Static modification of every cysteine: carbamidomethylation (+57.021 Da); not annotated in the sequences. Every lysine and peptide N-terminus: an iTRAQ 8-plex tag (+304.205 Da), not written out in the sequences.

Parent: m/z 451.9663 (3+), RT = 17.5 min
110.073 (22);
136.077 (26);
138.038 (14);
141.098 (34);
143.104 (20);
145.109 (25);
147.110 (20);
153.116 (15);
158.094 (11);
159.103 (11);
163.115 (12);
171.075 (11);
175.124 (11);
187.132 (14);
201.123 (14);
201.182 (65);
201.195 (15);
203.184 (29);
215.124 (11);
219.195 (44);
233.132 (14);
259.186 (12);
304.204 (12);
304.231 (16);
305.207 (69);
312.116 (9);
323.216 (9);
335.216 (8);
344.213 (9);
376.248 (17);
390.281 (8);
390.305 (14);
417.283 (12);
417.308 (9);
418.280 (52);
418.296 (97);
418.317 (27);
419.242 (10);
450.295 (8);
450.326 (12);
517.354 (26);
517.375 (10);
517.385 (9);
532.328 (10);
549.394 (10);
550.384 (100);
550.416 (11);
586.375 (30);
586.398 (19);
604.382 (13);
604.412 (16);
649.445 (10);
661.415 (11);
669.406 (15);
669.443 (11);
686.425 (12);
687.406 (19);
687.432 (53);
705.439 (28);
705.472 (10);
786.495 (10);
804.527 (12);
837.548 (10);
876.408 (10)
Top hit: LVSTVVK - more likely than not, 70%; else IVSTVVK - less likely, 20%
Precursor neutral mass: 1352.877 Da
Marked peaks for the leading candidate:
390.305 → a1+
418.296 → b1+
517.375 → b2+
550.384 → y2+
586.375 → b3-H2O+
649.445 → y3+
687.432 → b4-H2O+
705.439 → b4+
786.495 → b5-H2O+
804.527 → b5+
837.548 → y5+

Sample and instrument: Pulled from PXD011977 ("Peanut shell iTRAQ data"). The sample comes from Arachis hypogaea. Recorded for this sample: run type: fraction series; material: shell; extract: high-pH reversed-phase peptide fraction; itraq channels: mixed treatment conditions. Digestion protease: trypsin. Analysis was carried out on TripleTOF 5600.